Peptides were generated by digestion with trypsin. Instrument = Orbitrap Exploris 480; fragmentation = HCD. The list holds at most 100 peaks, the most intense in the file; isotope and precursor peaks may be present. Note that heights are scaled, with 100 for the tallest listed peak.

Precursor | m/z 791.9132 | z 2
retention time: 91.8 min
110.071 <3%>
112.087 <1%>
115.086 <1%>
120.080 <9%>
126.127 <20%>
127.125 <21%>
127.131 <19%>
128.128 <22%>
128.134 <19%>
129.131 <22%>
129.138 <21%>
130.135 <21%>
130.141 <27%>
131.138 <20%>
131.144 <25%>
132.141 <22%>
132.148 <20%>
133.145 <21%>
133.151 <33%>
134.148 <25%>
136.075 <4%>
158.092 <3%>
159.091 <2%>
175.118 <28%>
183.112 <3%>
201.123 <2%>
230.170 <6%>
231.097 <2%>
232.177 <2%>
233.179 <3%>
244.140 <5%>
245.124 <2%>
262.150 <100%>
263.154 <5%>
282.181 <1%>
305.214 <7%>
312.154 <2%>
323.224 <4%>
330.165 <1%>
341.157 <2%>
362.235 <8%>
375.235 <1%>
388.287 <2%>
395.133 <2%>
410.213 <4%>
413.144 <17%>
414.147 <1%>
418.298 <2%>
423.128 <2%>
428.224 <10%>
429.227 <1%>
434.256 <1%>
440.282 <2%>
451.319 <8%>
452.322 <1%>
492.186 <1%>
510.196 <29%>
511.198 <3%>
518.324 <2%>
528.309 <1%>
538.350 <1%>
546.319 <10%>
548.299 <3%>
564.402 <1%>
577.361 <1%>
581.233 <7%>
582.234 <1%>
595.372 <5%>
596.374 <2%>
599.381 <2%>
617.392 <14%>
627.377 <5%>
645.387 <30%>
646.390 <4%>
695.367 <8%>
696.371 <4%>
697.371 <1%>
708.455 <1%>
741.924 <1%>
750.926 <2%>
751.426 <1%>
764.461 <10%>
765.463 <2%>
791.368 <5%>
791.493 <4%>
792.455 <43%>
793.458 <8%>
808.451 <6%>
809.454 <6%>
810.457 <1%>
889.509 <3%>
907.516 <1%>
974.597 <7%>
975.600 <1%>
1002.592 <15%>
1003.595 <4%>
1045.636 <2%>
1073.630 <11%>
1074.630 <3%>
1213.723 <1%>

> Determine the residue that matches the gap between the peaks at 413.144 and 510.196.
The separation is 97.052, consistent with proline (P) at residue mass 97.053.

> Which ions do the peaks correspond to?
| m/z | ion |
|---|---|
| 175.118 | y(1) |
| 262.150 | y(2) |
| 413.144 | y(3) |
| 510.196 | y(4) |
| 581.233 | y(5) |
| 362.235 | b(1) |
| 546.319 | b(3) |
| 645.387 | b(4) |
| 889.509 | b(6) |
| 1002.592 | b(7) |
| 1073.630 | b(8) |
| 158.092 | y(1)-17 |
| 244.140 | y(2)-18 |
| 245.124 | y(2)-17 |
| 395.133 | y(3)-18 |
| 492.186 | y(4)-18 |
| 528.309 | b(3)-18 |
| 627.377 | b(4)-18 |
| 518.324 | a(3) |
| 617.392 | a(4) |
| 974.597 | a(7) |
| 1045.636 | a(8) |
| 282.181 | int PLA |
| 112.087 | Imm-R-17 |
| 120.080 | Imm-F |
| 305.214 | tag ion |
| 126.127 | tag reporter |
| 127.125 | tag reporter |
| 127.131 | tag reporter |
| 128.128 | tag reporter |
| 128.134 | tag reporter |
| 129.131 | tag reporter |
| 129.138 | tag reporter |
| 130.135 | tag reporter |
| 130.141 | tag reporter |
| 131.138 | tag reporter |
| 131.144 | tag reporter |
| 132.141 | tag reporter |
| 132.148 | tag reporter |
| 133.145 | tag reporter |
| 133.151 | tag reporter |
| 134.148 | tag reporter |
| 263.154 | y(2)+i |
| 414.147 | y(3)+i |
| 511.198 | y(4)+i |
| 582.234 | y(5)+i |
| 646.390 | b(4)+i |
| 975.600 | a(7)+i |
| 1003.595 | b(7)+i |
| 1074.630 | b(8)+i |

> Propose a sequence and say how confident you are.
[TMTpro]-GPSVFPLAPC[Trioxidation]SR
Confidence: strong